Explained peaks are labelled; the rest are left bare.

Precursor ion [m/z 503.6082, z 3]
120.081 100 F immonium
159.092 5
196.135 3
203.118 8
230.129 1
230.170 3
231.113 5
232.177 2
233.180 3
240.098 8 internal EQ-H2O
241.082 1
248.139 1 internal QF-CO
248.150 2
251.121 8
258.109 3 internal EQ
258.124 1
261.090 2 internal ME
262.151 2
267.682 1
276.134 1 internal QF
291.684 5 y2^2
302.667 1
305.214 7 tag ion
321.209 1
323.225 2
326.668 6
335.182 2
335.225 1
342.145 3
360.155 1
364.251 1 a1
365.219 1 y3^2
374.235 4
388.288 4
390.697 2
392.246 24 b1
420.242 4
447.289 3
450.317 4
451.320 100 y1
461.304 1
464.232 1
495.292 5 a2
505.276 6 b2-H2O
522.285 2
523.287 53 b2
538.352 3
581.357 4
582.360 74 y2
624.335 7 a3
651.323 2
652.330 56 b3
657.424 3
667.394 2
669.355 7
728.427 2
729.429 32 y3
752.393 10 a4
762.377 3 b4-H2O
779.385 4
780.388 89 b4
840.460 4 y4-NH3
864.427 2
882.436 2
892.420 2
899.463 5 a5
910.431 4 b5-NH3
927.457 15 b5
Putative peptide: (+304.21)-SMEQFMK(+304.21)
Certainty: secure
Not ruled out: n/a
Elemental formula: C54[13C]14H111N11[15N]4O18S2
Calculated mass: 1507.8024 Da
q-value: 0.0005
Protein's organism: Mus musculus

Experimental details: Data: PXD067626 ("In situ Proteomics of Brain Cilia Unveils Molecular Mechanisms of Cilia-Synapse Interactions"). Species: Mus musculus. Conditions of this sample: extract: streptavidin-enriched biotinylated proteins; fraction: fraction 8. Enzyme used for proteolysis: trypsin. Precursor fragmentation: HCD.